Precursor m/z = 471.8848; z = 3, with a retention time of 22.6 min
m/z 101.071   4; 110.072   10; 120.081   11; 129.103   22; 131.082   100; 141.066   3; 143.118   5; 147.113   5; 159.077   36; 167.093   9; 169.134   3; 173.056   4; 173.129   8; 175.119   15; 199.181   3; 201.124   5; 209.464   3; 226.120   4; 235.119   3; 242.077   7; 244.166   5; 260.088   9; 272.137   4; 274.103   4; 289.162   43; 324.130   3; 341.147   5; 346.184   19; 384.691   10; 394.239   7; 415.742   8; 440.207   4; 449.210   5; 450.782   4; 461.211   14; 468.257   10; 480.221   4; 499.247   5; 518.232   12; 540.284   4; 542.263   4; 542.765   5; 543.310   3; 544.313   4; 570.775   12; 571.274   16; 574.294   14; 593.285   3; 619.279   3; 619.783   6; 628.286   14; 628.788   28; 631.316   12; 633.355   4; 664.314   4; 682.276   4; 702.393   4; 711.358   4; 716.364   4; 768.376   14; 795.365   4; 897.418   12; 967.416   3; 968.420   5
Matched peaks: 175.119 y1 +R, 289.162 y2 +N, 461.211 y3 +D[Carbamidomethyl], 518.232 y4 +G, 631.316 y5 +L, 768.376 y6 +H, 384.691 y6++, 897.418 y7 +E, 449.210 y7++, 542.263 y9++ +SV, 570.775 y10++ +G, 628.286 y11++ +D, 159.077 b2 +SA, 274.103 b3 +D, 272.137 y2-NH3, 440.207 y7-H2O++, 619.279 y11-H2O++, 141.066 b2-H2O, 131.082 a2, 173.056 int(DG), 242.077 int(DGS-H2O), 260.088 int(DGS), 480.221 int(HLGD[Carbamidomethyl]), 110.072 immonium H, 571.274 y10++ 13C
Potential peptides:
1) SADGSVEHLGD[Carbamidomethyl]NR (confidence 0.45)
2) SADGSVEH[Carbamidomethyl]LGDNR (confidence 0.25)
3) another sequence or form (confidence 0.30)
The doubt is over which residue is modified.

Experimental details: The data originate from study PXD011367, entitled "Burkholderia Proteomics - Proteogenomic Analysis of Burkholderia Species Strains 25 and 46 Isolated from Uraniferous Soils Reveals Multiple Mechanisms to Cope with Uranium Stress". Sample source (organism): Burkholderia sp. H5.7(2011). Recorded for this sample: strain: SRS-46; genome: SAMN08567954; material: cells; treatment: uranyl nitrate; dose: 1000 µM uranium; time: 1 day; medium: 4 M medium with 0.04% yeast extract. Proteins were subjected to digestion with trypsin. Measurements were performed with Q Exactive as the instrument.